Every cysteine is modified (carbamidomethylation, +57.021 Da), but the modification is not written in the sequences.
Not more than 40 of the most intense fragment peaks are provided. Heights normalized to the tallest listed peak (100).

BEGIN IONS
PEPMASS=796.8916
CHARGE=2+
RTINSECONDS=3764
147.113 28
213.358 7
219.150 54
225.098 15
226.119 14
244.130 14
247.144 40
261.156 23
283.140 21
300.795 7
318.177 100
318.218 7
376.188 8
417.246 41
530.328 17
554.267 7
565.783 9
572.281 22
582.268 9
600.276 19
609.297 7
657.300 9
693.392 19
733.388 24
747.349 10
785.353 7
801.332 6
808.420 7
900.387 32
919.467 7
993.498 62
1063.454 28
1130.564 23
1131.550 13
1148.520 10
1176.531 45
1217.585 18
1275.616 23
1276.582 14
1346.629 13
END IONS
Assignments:
* 147.113 = y1
* 261.156 = y2
* 318.177 = y3
* 417.246 = y4
* 530.328 = y5
* 693.392 = y6
* 808.420 = y7
* 993.498 = y9
* 1130.564 = y10
* 565.783 = y10²⁺
* 1217.585 = y11
* 609.297 = y11²⁺
* 1346.629 = y12
* 747.349 = y13²⁺
* 247.144 = b2
* 376.188 = b3
* 600.276 = b5
* 657.300 = b6
* 785.353 = b7
* 900.387 = b8
* 1063.454 = b9
* 1176.531 = b10
* 1275.616 = b11
* 244.130 = y2-NH3
* 582.268 = b5-H2O
* 219.150 = a2
* 572.281 = a5
* 225.098 = internal SH
Rank 1: VFESHGQDYLVGNK
Certainty: 99%
Calculated mass: 1591.7631 Da | Error: +3.5 ppm | Share of listed intensity explained: 84% | Cleavages seen: 13 of 13 | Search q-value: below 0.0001 | Observed mass: 1591.769 Da

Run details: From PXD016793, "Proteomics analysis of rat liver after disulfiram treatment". In terms of species, the sample is from Rattus norvegicus. Sample conditions: strain: Sprague-Dawley; material: liver; treatment: none (standard diet alone); dose: 0 mg/kg body weight; medium: standard diet; time: 12 weeks. For digestion, trypsin was used. The instrument was Q Exactive, and the fragmentation method was HCD.